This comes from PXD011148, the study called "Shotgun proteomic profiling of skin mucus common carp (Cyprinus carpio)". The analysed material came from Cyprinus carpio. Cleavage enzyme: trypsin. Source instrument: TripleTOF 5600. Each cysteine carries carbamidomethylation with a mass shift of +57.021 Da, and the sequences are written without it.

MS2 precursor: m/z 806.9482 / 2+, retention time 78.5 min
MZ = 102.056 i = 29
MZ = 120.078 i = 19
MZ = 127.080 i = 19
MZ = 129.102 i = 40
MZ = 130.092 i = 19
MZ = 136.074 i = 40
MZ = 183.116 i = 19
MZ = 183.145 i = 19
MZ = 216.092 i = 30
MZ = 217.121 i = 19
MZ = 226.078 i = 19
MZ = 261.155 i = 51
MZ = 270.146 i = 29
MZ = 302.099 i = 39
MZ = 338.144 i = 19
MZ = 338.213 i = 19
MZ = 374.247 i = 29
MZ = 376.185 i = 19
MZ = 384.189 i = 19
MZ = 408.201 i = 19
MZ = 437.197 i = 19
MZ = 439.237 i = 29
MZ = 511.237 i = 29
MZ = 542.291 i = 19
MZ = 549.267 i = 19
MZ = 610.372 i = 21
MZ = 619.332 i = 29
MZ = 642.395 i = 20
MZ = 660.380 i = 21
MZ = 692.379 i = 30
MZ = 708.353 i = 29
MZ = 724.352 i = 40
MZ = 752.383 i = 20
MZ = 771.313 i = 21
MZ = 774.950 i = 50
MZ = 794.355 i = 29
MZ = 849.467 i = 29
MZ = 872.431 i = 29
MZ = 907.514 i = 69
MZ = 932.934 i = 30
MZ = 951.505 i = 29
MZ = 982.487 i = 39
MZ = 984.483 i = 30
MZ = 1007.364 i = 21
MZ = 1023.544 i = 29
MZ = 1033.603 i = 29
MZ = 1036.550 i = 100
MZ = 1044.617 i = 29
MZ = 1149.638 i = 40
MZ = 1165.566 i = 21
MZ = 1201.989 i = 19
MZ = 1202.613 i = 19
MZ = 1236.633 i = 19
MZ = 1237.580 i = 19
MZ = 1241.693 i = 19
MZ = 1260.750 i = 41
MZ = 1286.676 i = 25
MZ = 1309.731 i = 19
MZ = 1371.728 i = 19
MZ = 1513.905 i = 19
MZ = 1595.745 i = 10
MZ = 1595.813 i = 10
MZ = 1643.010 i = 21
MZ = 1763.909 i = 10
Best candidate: M[Oxidation]RYVAAYLLAALGGK (prob. 90%)
Mods: oxidation on M1
Theoretical neutral mass: 1611.8807 Da
Precursor mass error: +0.7 ppm
Matched intensity: 17%
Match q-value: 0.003
Precursor neutral mass: 1611.882 Da
Order not fixed by the main ion series: M1-R2, Y3-A6, Y7-L8, L9-A11, G13-K15
Assignments:
* 129.10 = y1-H2O
* 136.07 = immonium Y
* 261.16 = y3
* 374.25 = y4
* 708.35 = b6
* 774.95 = precursor-CH4SO^2
* 984.48 = b8
* 1309.73 = y13